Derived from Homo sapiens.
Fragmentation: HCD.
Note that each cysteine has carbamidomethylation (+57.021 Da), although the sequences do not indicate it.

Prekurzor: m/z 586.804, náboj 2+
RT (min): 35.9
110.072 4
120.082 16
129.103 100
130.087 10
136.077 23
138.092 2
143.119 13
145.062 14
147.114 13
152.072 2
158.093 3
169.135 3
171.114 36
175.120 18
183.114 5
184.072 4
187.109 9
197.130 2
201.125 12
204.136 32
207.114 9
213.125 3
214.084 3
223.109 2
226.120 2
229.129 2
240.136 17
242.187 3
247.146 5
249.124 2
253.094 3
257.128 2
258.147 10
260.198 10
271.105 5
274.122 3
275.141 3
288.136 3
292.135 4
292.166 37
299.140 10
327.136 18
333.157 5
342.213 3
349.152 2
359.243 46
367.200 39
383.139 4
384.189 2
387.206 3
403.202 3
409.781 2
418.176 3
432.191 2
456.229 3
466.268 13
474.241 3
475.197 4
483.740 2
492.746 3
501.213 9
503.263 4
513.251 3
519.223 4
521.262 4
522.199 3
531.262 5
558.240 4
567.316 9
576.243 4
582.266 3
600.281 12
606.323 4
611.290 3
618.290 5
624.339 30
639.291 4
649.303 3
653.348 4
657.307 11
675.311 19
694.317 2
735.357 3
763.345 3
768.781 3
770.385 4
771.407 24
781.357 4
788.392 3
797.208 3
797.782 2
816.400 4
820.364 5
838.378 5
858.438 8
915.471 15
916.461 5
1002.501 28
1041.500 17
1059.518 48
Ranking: {"IGSGSFGTVYKG": "99%"}
Mods: none; Chemical formula: C53H81N13O17; Calculated monoisotopic mass: 1171.5873 Da; Share of listed intensity explained: 50%; Cleavages seen: 10 of 11; Measured neutral mass: 1171.593 Da; Residues whose order the peaks leave open: K11-G12
Fragment annotation: 1059.518 -> y11; 367.200 -> y3; 292.166 -> int. YK; 171.114 -> b2; 204.136 -> y2; 624.339 -> y6; 1002.501 -> y10; 771.407 -> y7; 136.077 -> immonium Y; 1041.500 -> y11-H2O; 240.136 -> b3-H2O; 120.082 -> immonium F; 915.471 -> y9; 145.062 -> int. GS; 466.268 -> y4; 143.119 -> a2; 201.125 -> int. TV; 258.147 -> b3; 567.316 -> y5; 187.109 -> y2-NH3; 858.438 -> y8; 531.262 -> b6-H2O; 183.114 -> int. TV-H2O; 606.323 -> y6-H2O; 521.262 -> y11-H2O++; 492.746 -> y10-H2O++; 788.392 -> b9-H2O; 384.189 -> b5-H2O; 349.152 -> int. GSFG